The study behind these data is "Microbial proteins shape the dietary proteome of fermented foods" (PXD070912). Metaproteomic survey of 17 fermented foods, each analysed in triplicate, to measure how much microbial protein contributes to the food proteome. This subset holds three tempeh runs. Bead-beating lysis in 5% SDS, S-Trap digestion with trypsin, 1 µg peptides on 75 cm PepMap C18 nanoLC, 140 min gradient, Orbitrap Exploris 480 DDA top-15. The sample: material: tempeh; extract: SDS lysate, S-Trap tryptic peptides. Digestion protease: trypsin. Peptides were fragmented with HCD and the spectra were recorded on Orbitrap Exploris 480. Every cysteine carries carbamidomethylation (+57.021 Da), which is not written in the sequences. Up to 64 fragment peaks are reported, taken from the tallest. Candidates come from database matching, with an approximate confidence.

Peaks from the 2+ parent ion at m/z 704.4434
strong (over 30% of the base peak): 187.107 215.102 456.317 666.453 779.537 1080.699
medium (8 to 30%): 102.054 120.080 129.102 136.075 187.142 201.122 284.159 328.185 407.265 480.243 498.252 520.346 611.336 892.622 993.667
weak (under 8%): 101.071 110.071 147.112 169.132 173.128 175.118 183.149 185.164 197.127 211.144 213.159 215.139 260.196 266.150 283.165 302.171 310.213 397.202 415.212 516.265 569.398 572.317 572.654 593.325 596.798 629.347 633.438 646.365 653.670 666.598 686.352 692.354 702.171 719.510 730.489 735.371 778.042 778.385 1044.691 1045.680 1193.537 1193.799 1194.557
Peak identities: 147.112: y1 | 260.196: y2 | 456.317: y4 | 569.398: y5 | 666.453: y6 | 779.537: y7 | 892.622: y8 | 993.667: y9 | 1080.699: y10 | 215.102: b2 | 328.185: b3 | 516.265: b5 | 629.347: b6 | 129.102: y1-H2O | 498.252: b5-H2O | 611.336: b6-H2O | 187.107: a2 | 169.132: internal PV-CO | 173.128: internal IS-CO | 183.149: internal IP-CO | 185.164: internal VI-CO | 187.142: internal TI-CO | 197.127: internal PV | 201.122: internal IS | 211.144: internal IP | 213.159: internal VI | 215.139: internal TI | 284.159: internal IST-H2O | 302.171: internal IST | 310.213: internal LPV | 407.265: internal PLPV | 520.346: internal PLPVI
First choice: DVISTIIPLPVIK 99%
Monoisotopic mass: 1406.8749 Da
Bonds covered: 10 of 12
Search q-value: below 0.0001
Order taken from the database: D1-V2, P10-V11